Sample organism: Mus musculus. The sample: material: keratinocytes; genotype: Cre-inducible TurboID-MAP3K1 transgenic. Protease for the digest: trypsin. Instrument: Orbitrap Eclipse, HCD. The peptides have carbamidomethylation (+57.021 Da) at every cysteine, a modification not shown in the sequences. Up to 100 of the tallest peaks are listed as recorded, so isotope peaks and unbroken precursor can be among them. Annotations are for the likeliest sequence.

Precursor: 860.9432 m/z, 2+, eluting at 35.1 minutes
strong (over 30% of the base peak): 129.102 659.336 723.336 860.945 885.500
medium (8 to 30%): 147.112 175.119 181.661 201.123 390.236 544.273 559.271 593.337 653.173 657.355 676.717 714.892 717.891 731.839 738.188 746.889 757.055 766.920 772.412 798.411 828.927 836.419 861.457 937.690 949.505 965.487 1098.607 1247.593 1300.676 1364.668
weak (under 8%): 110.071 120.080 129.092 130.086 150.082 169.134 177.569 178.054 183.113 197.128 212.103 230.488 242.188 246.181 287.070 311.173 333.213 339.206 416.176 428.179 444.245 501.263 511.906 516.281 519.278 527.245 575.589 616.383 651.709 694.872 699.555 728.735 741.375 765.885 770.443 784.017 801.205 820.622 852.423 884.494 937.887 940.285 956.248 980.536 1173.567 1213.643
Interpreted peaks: 147.11 -> y1; 246.18 -> y2; 333.21 -> y3; 390.24 -> y4; 519.28 -> y5; 723.34 -> y7; 836.42 -> y8; 949.51 -> y9; 1364.67 -> y13; 746.89 -> y14(2+); 444.25 -> b4; 559.27 -> b5; 129.10 -> y1-H2O; 130.09 -> y1-NH3; 501.26 -> y5-H2O; 659.34 -> y7-CH4SO; 885.50 -> y9-CH4SO; 516.28 -> y10-NH3(2+); 1213.64 -> y12-CH4SO; 1300.68 -> y13-CH4SO; 714.89 -> y14-CH4SO(2+); 339.21 -> b3-H2O; 980.54 -> b9-H2O; 201.12 -> a2; 852.42 -> prec-NH3(2+); 860.95 -> prec(2+); 416.18 -> SDNV internal
Sequence: DIKSDNVLLGM[Oxidation]EGSVK
Match confidence: 0.99
Modified residues: oxidation on M11 | Elemental formula: C72H125N19O27S | Calculated mass: 1719.8713 Da | Error: +0.3 ppm | Matched intensity: 55% | Bond coverage: 12 of 15 | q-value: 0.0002 | Source protein: Serine/threonine-protein kinase PAK 2 (Pak2, Q8CIN4) | Location: 368-383 | Observed mass: 1719.872 Da